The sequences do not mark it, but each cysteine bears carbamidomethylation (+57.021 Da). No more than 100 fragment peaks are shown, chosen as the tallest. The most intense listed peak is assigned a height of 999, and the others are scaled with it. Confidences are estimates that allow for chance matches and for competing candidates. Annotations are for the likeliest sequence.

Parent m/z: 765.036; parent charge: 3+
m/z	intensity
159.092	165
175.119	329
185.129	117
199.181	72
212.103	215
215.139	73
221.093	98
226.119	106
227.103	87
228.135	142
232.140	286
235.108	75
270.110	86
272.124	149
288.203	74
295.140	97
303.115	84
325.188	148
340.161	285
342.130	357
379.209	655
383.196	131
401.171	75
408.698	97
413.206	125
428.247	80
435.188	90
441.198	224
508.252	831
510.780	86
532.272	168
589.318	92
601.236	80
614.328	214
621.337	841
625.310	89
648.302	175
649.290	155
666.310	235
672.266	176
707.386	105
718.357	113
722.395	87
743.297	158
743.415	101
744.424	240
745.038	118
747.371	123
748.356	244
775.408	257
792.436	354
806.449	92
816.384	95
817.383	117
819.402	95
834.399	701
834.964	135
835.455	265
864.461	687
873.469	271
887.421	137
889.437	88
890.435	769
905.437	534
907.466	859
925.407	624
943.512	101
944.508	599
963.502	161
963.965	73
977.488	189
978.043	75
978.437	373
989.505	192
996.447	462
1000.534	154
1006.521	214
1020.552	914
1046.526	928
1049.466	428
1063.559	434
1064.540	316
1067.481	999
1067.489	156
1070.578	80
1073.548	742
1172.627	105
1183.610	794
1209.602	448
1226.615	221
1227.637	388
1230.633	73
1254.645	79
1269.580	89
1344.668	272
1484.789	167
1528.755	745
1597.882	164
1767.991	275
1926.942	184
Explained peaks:
- y1, 175.119
- y2, 232.140
- y3, 379.209
- y4, 508.252
- y5, 621.337
- y6, 792.436
- y7, 907.466
- y9, 1063.559
- y10, 1226.615
- b2, 226.119
- b3, 325.188
- b6, 666.310
- b8, 925.407
- b9, 996.447
- b10, 1067.481
- y6-NH3, 775.408
- y7-NH3, 890.435
- y8-NH3, 989.505
- y9-NH3, 1046.526
- b6-H2O, 648.302
- b7-H2O, 747.371
- b7-NH3, 748.356
- b9-H2O, 978.437
- b10-H2O, 1049.466
- int. YG, 221.093
- int. PE, 227.103
- int. AY, 235.108
- int. GVD, 272.124
- int. CAA, 303.115
- int. PED, 342.130
- int. YGVD, 435.188
- int. VPED, 441.198
- int. PEDVCA, 672.266
Proposed sequence: QPVPEDVCAAYGVDK[Carbamyl]LEFGR 90%
Modified residues: carbamylation on K15
Molecular formula: C100H153N27O33S
Monoisotopic mass: 2292.0845 Da
Intensity explained: 46%
Precursor neutral mass: 2292.086 Da

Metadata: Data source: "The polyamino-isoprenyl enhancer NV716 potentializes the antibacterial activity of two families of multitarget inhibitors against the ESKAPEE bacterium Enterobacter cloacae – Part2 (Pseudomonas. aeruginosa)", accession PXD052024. The sample under study is from Pseudomonas aeruginosa BWHPSA046. Recorded for this sample: strain: PAO1; material: total cell lysate; extract: streptavidin enrichment of desthiobiotin-clicked proteins. Digestion: trypsin. MS instrument: Q Exactive Plus. Multiply charged fragments may be listed at their singly charged m/z, since the data were charge-deconvoluted.